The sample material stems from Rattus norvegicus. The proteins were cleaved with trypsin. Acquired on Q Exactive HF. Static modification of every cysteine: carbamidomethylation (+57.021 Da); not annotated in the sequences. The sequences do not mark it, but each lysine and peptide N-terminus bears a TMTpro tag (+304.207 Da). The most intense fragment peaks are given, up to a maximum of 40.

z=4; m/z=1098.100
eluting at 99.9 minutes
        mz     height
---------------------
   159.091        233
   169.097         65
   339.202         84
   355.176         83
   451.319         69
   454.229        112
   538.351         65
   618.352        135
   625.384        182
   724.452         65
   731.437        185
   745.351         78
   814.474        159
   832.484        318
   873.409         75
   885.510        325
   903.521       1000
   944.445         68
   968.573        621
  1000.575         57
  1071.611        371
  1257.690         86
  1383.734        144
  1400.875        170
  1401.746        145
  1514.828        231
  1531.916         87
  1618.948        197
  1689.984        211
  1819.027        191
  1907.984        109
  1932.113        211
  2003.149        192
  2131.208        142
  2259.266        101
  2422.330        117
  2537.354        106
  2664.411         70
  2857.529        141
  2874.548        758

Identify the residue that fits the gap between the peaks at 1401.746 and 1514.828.
A difference of 113.082 is observed; it matches leucine or isoleucine (L/I), residue mass 113.084.

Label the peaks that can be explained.
imm. W 159.091 | int AP 169.097 | int PLQ 339.202 | int PAW 355.176 | y1 451.319 | int PLQD 454.229 | y2 538.351 | b3 618.352 | y3 625.384 | y4 724.452 | b4 731.437 | int PLQDYQ 745.351 | b5-H2O 814.474 | b5 832.484 | b6-H2O 885.510 | b6 903.521 | y6 968.573 | b7 1000.575 | b8 1071.611 | b9 1257.690 | b11-H2O 1383.734 | y7 1400.875 | b11 1401.746 | b12 1514.828 | y8 1531.916 | y9 1618.948 | y10 1689.984 | y11 1819.027 | y12 1932.113 | y13 2003.149 | y14 2131.208 | y15 2259.266 | y16 2422.330 | y17 2537.354 | y20-H2O 2857.529

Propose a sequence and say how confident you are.
QGQLTAPAWSGIPLQDYQQALEASMKPFVSSK (firm, 99%)

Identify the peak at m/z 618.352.
The peak at m/z 618.352 is the ion b3, which here means the first 3 residues (QGQ), charge 1+.